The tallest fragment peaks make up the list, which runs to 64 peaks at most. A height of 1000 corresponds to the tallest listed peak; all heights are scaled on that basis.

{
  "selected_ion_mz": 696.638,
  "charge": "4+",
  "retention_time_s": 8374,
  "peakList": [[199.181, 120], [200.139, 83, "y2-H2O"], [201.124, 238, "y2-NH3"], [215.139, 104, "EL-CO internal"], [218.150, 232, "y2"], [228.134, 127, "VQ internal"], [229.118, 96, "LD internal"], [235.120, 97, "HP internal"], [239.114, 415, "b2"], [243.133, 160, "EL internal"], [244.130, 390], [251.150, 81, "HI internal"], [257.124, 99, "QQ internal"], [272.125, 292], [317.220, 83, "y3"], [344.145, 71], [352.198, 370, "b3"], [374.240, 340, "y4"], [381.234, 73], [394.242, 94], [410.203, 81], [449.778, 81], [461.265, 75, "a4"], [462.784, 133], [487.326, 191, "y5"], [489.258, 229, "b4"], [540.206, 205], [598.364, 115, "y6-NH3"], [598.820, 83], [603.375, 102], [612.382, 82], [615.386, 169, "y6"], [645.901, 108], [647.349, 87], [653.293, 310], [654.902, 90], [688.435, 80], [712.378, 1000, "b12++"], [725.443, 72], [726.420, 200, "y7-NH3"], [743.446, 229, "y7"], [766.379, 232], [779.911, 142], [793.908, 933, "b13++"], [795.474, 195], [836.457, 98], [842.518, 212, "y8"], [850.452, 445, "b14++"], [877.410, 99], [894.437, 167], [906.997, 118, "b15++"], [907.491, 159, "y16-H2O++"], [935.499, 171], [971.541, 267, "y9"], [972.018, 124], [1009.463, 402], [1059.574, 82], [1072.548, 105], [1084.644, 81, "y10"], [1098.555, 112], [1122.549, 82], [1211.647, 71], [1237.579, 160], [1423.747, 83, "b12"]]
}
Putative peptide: THIHPIRPNELDYILEVQQIGVAK
Certainty: almost certain
Alternatives: none
Modifications: none
Formula: C126H203N35O36
Calculated monoisotopic mass: 2782.5130 Da
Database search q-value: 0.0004
From protein: Nicastrin (aph-2, Q23316)
Species: Caenorhabditis elegans
Neutral mass: 2782.523 Da

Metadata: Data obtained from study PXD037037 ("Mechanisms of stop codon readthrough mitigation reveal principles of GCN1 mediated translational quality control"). The study's record names Caenorhabditis elegans and Homo sapiens. Proteins were proteolysed with trypsin. Instrument = Q Exactive HF; fragmentation = HCD.